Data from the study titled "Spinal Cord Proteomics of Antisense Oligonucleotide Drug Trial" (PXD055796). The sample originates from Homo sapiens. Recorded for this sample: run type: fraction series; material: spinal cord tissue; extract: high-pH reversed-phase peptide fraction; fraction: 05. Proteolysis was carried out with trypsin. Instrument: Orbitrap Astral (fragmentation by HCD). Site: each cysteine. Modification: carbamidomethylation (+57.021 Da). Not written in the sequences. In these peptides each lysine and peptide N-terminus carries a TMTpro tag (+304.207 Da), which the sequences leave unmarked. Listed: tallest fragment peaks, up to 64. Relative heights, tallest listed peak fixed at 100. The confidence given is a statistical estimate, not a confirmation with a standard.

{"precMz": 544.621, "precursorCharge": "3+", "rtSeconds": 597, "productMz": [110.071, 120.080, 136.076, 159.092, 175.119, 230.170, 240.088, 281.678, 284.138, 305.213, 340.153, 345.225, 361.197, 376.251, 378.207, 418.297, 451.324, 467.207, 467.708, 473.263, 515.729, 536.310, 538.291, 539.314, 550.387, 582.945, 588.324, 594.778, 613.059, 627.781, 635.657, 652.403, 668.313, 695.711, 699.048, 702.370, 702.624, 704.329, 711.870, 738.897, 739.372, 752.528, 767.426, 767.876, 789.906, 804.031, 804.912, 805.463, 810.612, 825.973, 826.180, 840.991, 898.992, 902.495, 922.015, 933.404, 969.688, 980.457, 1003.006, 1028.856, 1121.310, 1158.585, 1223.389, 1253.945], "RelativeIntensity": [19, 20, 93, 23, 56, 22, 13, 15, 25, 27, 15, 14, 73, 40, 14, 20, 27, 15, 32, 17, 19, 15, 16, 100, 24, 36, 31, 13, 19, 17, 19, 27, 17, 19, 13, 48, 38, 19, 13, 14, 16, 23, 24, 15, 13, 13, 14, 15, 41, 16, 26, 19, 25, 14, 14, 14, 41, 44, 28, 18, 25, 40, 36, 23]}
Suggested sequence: AYLDYNNLWR
Confidence in the match: 99%
PTMs: only the fixed ones; Theoretical neutral mass: 1630.8428 Da; Explained intensity: 38%; Bond coverage: 9 of 9; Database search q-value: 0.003; Organism: Homo sapiens; Precursor neutral mass: 1630.841 Da; Termini: one end was not made by the enzyme
Peak labels: 136.076 -> imm. Y, 159.092 -> imm. W, 175.119 -> y1, 305.213 -> intact tag, 361.197 -> y2, 376.251 -> b1, 539.314 -> b2, 588.324 -> y4, 652.403 -> b3, 702.370 -> y5, 767.426 -> b4, 980.457 -> y7, 1158.585 -> b7